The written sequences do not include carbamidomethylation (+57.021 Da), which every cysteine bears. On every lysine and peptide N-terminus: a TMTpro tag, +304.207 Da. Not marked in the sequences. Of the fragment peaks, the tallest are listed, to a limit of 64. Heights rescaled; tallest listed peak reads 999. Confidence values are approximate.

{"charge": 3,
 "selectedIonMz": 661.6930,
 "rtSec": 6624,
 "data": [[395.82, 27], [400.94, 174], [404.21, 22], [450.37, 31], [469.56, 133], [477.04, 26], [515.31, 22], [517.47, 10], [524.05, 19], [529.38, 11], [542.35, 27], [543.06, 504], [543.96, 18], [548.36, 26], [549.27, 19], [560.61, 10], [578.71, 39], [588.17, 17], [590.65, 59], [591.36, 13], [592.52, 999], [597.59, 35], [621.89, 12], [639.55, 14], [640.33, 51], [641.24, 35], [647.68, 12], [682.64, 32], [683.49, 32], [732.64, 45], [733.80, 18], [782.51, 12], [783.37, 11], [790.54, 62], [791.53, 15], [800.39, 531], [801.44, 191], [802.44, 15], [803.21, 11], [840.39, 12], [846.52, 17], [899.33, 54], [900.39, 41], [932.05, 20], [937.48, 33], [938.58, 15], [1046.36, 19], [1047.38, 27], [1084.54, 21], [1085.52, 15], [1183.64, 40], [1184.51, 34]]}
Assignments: 404.21: y_3; 800.39: y_7; 400.94: y_7++; 899.33: y_8; 450.37: y_8++; 515.31: b_2; 937.48: b_5; 469.56: b_5++; 1084.54: b_6; 543.06: b_6++; 1183.64: b_7; 592.52: b_7++; 801.44: y_7 isotope; 938.58: b_5 isotope; 1085.52: b_6 isotope; 1184.51: b_7 isotope
Peptide: PLFQFFVPDALNDR
Estimated confidence: firm
Next best: none close
PTMs: only the fixed ones; Elemental formula: C88[13C]7H140N20[15N]2O24; Calculated monoisotopic mass: 1982.0586 Da; Precursor error: -0.7 ppm; Explained intensity: 76%; Source protein: Stalled ribosome sensor GCN1 (GCN1, Q92616); Taxon: Homo sapiens

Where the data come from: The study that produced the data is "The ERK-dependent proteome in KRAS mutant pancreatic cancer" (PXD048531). Sample organism: Homo sapiens. Sample conditions: material: cultured cells; health: pancreatic ductal adenocarcinoma (KRAS mutant); extract: total peptides (global proteome); multiplexed conditions: SCH772984 1 uM vs vehicle (DMSO), 1 h and 24 h; fraction: 8. Protein cleavage by trypsin. The peptide ions were fragmented by CID; the mass spectrometer was Orbitrap Fusion Lumos. Fragments were measured at unit resolution, so match them within 0.5 m/z.